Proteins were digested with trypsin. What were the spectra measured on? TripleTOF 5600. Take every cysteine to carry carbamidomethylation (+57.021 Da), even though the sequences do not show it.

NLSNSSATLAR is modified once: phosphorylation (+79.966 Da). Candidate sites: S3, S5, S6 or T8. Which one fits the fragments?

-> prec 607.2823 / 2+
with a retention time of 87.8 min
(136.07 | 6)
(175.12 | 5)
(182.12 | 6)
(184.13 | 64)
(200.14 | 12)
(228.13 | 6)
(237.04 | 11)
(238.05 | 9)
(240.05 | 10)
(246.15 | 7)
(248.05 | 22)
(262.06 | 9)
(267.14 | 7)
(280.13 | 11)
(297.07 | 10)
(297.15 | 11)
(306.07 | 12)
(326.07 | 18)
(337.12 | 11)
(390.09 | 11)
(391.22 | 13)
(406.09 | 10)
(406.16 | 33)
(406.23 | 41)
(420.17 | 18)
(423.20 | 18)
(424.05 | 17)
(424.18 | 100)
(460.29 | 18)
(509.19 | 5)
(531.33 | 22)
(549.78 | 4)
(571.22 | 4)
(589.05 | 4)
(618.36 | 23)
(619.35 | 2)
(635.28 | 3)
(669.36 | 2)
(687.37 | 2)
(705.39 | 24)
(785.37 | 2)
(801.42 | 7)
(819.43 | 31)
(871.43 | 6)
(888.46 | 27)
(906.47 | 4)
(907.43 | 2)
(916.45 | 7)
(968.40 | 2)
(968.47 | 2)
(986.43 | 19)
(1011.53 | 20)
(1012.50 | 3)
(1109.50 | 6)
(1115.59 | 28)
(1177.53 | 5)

A modification at S3 accounts for y7 at 705.39 and y8 at 819.43, whereas one at S5 does not. The evidence from y6 at 618.36, y7 at 705.39 and y8 at 819.43 fits S3 and not S6. The observation of y6 at 618.36, y7 at 705.39 and y8 at 819.43 is consistent with S3 and inconsistent with T8. S3 is the site: NLS[Phospho]NSSATLAR.

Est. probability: 99%
Peak annotations:
175.12: y1
246.15: y2
460.29: y4
531.33: y5
618.36: y6
705.39: y7
819.43: y8
986.43: y9
228.13: b2
968.40: b9
687.37: y7-H2O
801.42: y8-H2O
888.46: y9-H3PO4
297.15: b3-H3PO4
200.14: a2